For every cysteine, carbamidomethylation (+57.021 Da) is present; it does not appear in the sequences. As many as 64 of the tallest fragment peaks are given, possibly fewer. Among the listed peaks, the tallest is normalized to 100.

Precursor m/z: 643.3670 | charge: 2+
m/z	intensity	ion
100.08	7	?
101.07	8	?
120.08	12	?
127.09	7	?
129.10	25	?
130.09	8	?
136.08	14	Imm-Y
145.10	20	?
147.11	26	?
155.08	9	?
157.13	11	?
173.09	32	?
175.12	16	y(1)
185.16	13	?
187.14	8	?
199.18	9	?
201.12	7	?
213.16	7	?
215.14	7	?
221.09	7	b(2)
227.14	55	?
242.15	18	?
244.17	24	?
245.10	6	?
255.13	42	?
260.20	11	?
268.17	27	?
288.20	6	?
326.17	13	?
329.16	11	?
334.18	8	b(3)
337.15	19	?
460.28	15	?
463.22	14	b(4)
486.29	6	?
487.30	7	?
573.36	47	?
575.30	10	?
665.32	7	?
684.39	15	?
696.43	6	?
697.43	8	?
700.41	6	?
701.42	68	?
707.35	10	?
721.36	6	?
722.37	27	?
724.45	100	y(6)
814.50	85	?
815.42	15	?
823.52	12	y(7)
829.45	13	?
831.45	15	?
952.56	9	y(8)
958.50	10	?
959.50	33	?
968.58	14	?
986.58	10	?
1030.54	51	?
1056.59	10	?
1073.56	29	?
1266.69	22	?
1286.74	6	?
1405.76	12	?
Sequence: YGLEVPPLNKR
Certainty: firm, 98%
Elemental formula: C59H96N16O16
Monoisotopic mass: 1284.7190 Da
Precursor mass error: +0.3 ppm
Share of listed intensity explained: 15%

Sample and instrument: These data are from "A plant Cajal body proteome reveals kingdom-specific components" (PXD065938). Sample species: Nicotiana benthamiana. Conditions of this sample: material: leaf nuclear fractions and isolated Cajal bodies; extract: fluorescence-activated sorted nuclei and particles, crosslink reversed; method: label-free, Orbitrap Exploris 480, top20 HCD; pooled peak list. Digest: trypsin. Peaks come from MaxQuant's processed lists, in which most multiply charged fragments are given as 1+.